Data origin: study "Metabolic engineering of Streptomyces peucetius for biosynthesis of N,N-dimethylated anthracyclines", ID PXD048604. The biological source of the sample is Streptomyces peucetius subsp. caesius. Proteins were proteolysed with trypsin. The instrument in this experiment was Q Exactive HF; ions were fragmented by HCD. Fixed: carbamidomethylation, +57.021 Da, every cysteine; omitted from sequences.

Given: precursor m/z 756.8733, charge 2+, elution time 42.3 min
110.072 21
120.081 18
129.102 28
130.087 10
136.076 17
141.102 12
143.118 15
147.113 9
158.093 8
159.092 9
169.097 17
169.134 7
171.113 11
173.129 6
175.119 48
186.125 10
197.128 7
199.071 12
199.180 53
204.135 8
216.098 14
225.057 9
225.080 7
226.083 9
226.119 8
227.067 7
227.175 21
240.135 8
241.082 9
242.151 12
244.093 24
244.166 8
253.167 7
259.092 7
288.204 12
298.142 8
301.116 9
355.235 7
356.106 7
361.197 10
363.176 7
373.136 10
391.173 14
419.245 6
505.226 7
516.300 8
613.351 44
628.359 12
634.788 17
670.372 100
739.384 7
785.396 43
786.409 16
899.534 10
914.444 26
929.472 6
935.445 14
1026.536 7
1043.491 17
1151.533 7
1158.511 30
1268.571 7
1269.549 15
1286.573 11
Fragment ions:
y1 175.119
y2 288.204
y3 419.245
y4 516.300
y5 613.351
y6 670.372
y7 785.396
y8 914.444
y9 1043.491
y10 1158.511
y11 1286.573
b2 227.175
b3 355.235
y1-NH3 158.093
y11-H2O 1268.571
y11-NH3 1269.549
y11-H2O++ 634.788
a2 199.180
internal QD-CO 216.098
internal EE-H2O 241.082
internal LQ 242.151
internal QD 244.093
internal EE 259.092
internal QDE 373.136
Possible sequences:
#1 LLQDEEN[+0.9840]GPPMLR (prob. 0.99)
PTMs: deamidation on N7; Formula: C64H105N17O23S; Mass error: +2.0 ppm; Share of listed intensity explained: 57%; Bonds covered: 11 of 12; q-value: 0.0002; Source protein: DUF3090 domain-containing protein (OGH68_07000, A0ABY6I2N4); Residues: 134-146; Measured neutral mass: 1511.732 Da; Residues the ladder does not order: none